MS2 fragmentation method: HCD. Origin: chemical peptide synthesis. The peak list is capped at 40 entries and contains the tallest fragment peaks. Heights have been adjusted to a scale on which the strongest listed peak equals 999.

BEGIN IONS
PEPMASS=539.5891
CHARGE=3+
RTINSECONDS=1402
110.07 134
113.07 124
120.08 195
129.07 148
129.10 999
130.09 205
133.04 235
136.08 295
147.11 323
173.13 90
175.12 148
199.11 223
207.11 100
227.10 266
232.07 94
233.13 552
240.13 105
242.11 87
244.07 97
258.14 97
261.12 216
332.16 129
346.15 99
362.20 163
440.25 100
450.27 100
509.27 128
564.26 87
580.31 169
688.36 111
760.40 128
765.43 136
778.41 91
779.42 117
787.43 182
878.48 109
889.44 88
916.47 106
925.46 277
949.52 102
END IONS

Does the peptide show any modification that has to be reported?
Yes, carbamidomethylation on C4 and carbamidomethylation on C7.

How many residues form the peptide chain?
It contains 14 residues.

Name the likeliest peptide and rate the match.
1. PYAC[Carbamidomethyl]TVC[Carbamidomethyl]GKAFSQK [99%]

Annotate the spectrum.
Imm-F = 120.08 | y1-H2O = 129.10 | y1-NH3 = 130.09 | Imm-C(cam) = 133.04 | Imm-Y = 136.08 | y1 = 147.11 | internal AC[Carbamidomethyl] = 232.07 | a2 = 233.13 | y2-NH3 = 258.14 | b2 = 261.12 | b3 = 332.16 | internal C[Carbamidomethyl]GK = 346.15 | y3 = 362.20 | y4 = 509.27 | y5 = 580.31 | y7 = 765.43 | y8 = 925.46

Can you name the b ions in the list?
b2 and b3.

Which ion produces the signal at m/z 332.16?
Assignment for m/z 332.16: b3, i.e. the first 3 residues (PYA), charge 1+.

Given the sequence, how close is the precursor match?
We calculate m/z 539.5902, so the error is -2.0 ppm.

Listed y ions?
y1, y3, y4, y5, y7 and y8.